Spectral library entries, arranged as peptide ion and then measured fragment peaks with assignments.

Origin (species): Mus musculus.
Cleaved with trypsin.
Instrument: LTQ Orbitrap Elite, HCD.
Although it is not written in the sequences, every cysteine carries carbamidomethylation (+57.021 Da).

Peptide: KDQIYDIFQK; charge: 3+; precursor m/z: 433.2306
813.4121:11 "y6"
763.3615:30 "b6"
728.3721:9
670.3857:32
650.3497:59 "y5"
535.3235:27 "y4"
485.2711:72 "b4"
472.2866:11
468.2479:14 "b4-NH3"
467.2627:14 "b4-H2O"
457.2755:13 "a4"
422.2399:48 "y3"
372.1881:18 "b3"
357.1746:10 "int. DQI"
355.1599:7 "b3-NH3"
354.1798:6 "b3-H2O"
335.6976:28
320.9190:6
279.0977:18 "int. YD"
276.1334:15 "int. FQ"
275.1708:13 "y2"
268.1642:7 "y4²⁺"
259.1062:6
258.1447:13 "y2-NH3"
257.1611:8 "y2-H2O"
244.1288:15 "b2"
244.0916:7 "int. DQ"
229.1424:12
229.1185:8 "int. DI"
220.6286:10
212.1150:6
210.9503:16
208.9525:12
201.1230:10 "int. DI-CO"
181.5676:14
181.5475:34
169.1331:12
136.0753:100 "immonium Y"
129.1020:6 "y1-H2O"
120.0805:18 "immonium F"
Certainty: 99%